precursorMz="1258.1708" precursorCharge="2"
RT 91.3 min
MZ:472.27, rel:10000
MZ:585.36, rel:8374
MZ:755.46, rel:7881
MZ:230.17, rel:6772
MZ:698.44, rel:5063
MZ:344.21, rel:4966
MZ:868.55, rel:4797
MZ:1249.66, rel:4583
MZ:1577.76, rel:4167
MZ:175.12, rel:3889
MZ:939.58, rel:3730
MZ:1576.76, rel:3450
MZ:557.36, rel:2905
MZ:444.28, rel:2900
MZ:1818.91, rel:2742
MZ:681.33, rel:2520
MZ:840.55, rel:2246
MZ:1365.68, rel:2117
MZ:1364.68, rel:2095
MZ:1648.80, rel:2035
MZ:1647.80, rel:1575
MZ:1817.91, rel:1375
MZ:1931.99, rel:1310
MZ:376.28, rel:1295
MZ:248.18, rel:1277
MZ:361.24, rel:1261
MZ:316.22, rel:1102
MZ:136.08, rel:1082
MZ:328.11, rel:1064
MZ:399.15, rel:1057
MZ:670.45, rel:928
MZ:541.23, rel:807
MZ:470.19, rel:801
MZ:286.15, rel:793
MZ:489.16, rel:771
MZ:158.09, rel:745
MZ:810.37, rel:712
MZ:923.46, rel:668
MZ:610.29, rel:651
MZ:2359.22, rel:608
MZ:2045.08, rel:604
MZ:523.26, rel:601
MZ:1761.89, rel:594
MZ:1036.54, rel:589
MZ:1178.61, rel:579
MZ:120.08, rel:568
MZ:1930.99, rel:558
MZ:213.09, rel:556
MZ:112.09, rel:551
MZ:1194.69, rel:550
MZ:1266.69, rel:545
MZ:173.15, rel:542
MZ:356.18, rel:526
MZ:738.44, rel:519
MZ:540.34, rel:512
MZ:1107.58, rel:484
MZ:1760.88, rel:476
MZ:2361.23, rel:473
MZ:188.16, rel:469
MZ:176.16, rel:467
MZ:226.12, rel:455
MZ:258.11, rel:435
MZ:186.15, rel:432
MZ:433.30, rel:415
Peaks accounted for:
- 175.12: y1
- 523.26: y4
- 610.29: y5
- 681.33: y6
- 810.37: y7
- 923.46: y8
- 1036.54: y9
- 1107.58: y10
- 1178.61: y11
- 1249.66: y12
- 1364.68: y13
- 1576.76: y15
- 1647.80: y16
- 1760.88: y17
- 1817.91: y18
- 1930.99: y19
- 344.21: b1
- 472.27: b2
- 585.36: b3
- 698.44: b4
- 755.46: b5
- 868.55: b6
- 939.58: b7
- 1266.69: b10
- 158.09: y1-NH3
- 286.15: y2-NH3
- 738.44: b5-NH3
- 316.22: a1
- 444.28: a2
- 557.36: a3
- 670.45: a4
- 840.55: a6
- 213.09: internal-PD
- 258.11: internal-DAA
- 328.11: internal-PDD
- 399.15: internal-APDD
- 470.19: internal-PDDAA
- 541.23: internal-PDDAAA
- 112.09: immonium R-NH3
- 136.08: immonium Y
- 230.17: intact tag
- 1365.68: y13+i
- 1577.76: y15+i
- 1648.80: y16+i
- 1761.89: y17+i
- 1818.91: y18+i
Assignment: [TMT6plex]-NQLLGLAPDDAAALLEASGYQR - 99%
Theoretical neutral mass: 2514.3281 Da

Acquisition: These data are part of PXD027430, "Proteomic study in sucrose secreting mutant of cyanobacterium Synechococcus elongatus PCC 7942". Species of origin: Synechococcus elongatus PCC 7942 = FACHB-805. Protease used: trypsin. Recorded on Q Exactive HF.